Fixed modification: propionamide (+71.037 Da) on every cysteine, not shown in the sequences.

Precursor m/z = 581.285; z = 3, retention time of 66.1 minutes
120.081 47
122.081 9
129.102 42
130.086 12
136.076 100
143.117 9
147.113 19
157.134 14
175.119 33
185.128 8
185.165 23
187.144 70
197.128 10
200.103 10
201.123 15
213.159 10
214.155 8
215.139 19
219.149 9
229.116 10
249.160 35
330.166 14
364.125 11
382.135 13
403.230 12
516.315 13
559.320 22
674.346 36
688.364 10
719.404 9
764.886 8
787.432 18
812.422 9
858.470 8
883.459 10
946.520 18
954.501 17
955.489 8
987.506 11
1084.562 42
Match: YLEDHPGGEEVLLDR
Assignment confidence: 0.90
Other possibilities: nothing close
Mods: none | Intensity explained: 34% | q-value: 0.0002 | Residues the ladder does not order: Y1-H5, G7-V11, L13-D14
Fragment ions:
imm Y 136.076
y1 175.119
a2 249.160
int(EDH-H2O) 364.125
int(EDH) 382.135
y3 403.230
y4 516.315
y9 987.506
y10 1084.562

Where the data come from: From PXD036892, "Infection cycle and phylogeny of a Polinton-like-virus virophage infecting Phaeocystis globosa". Sample conditions: method: Q Exactive HF. The protease used was trypsin. MS/MS fragmentation: HCD.